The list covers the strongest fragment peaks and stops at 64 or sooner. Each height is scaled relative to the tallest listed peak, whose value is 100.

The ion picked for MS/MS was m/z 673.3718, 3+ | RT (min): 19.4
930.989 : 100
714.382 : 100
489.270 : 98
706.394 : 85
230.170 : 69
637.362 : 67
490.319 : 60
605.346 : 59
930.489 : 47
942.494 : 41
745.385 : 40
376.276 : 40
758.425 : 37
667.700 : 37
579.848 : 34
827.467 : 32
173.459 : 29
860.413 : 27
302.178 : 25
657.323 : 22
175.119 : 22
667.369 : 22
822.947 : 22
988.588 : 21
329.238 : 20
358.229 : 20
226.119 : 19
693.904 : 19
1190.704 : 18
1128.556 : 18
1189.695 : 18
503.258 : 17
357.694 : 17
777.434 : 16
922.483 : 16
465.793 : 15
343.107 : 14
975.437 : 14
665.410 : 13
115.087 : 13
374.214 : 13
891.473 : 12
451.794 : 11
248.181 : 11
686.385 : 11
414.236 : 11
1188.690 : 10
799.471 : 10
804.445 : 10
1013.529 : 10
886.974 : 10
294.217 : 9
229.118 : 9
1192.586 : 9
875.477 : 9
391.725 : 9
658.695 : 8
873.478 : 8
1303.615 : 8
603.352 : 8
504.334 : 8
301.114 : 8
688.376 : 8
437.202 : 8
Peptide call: (+229.16)-K(+229.16)QGGTLDDLEEQAR
Conf.: firm, 99%
Alternative assignments: none in contention
Monoisotopic mass: 2017.0846 Da; Precursor mass error: +4.5 ppm; Intensity explained: 30%; Bonds covered: 11 of 13
Peak annotations: 230.170: tag ion; 637.362: b8++; 745.385: y6+; 758.425: b10++; 667.700: precursor-NH3+++; 579.848: b7++; 860.413: y7+; 175.119: y1+; 667.369: precursor-H2O+++; 822.947: b11++; 693.904: b9++; 503.258: y4+; 465.793: b5++; 975.437: y8+; 374.214: y3+; 886.974: b12++; 294.217: b1++; 1303.615: y12+

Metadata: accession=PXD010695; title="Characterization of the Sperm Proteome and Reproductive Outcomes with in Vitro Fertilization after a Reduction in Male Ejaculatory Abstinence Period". Sample organism: Homo sapiens. Conditions of this sample: material: sperm from semen; clinical group: normal. Digestion was done with trypsin. Precursors were fragmented using HCD; instrument: Orbitrap Fusion.